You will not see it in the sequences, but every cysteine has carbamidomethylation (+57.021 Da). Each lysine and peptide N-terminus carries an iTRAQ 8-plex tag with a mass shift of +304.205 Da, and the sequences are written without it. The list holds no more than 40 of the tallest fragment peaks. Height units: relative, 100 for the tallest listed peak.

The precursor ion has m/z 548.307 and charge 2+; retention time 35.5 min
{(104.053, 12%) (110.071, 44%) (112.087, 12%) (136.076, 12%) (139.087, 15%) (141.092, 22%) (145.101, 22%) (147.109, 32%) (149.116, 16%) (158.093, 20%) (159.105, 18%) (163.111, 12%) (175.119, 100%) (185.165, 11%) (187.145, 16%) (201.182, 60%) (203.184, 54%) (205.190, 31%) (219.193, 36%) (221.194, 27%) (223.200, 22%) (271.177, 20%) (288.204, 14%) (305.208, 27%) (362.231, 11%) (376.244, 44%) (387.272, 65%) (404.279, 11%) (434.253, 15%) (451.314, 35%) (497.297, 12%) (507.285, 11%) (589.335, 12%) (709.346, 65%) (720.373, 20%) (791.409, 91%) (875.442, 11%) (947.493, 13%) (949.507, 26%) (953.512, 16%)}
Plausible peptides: {"AMSDVLR": "98%"}
Share of listed intensity explained: 36%
Bond coverage: 5 of 6
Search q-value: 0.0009
Order not fixed by the main ion series: S3-D4
Fragment ions: y(1) 175.119, b(4) 709.346, y(3) 387.272, b(1) 376.244, y(2)-NH3 271.177, y(6) 720.373, y(1)-NH3 158.093, y(2) 288.204, Imm-M 104.053, y(5) 589.335, Imm-R-NH3 112.087, b(2) 507.285

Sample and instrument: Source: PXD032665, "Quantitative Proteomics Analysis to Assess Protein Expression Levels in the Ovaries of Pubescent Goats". Derived from Capra hircus. Sample conditions: strain: Anhui white goat; material: ovary; itraq mix: prepubertal and pubertal ovaries. Proteolysis: trypsin. Instrument | Q Exactive HF.